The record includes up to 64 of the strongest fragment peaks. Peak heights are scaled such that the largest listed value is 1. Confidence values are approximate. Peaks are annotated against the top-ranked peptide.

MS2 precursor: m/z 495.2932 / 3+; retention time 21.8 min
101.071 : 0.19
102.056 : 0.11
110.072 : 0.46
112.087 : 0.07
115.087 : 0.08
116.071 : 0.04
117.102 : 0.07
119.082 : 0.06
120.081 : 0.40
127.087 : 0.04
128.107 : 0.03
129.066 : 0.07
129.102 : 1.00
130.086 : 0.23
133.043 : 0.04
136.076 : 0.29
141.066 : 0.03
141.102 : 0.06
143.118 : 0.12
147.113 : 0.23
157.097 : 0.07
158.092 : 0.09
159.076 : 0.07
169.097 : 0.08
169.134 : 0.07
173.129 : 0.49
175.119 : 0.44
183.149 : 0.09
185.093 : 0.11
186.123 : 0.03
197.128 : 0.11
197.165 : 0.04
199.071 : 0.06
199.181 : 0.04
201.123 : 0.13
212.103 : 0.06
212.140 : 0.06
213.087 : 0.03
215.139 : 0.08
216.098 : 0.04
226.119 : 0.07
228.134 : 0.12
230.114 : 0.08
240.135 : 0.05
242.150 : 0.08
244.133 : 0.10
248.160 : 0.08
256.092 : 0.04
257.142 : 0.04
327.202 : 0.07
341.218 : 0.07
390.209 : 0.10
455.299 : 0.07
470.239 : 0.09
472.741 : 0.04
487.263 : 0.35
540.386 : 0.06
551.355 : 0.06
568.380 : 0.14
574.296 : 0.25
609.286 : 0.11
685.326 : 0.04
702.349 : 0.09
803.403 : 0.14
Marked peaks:
- 175.12: y(1)
- 390.21: y(3)
- 487.26: y(4)
- 244.13: y(4)++
- 574.30: y(5)
- 702.35: y(6)
- 803.40: y(7)
- 455.30: b(4)
- 568.38: b(5)
- 158.09: y(1)-NH3
- 470.24: y(4)-NH3
- 685.33: y(6)-NH3
- 551.36: b(5)-NH3
- 540.39: a(5)
- 327.20: internal VVQ
- 341.22: internal VQL
- 101.07: Q immonium
- 112.09: R-NH3 immonium
Suggested sequence: KVVQLITQSPSQR, very strong
Chemical formula: C64H114N20O20
Calculated mass: 1482.8518 Da
Error: +4.0 ppm
Intensity explained: 30%
Bonds covered: 8 of 12
Neutral mass: 1482.858 Da

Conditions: The sample was obtained from Homo sapiens. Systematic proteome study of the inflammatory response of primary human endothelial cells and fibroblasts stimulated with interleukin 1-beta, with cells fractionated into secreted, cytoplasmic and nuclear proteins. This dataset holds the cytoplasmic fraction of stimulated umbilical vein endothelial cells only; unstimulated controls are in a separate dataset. Sample conditions: strain: HUVEC (primary human umbilical vein endothelial cells); material: endothelial cells; treatment: interleukin 1-beta; extract: cytoplasmic fraction; method: Q Exactive, data-dependent acquisition, label-free. Enzyme: trypsin. Acquired with HCD fragmentation.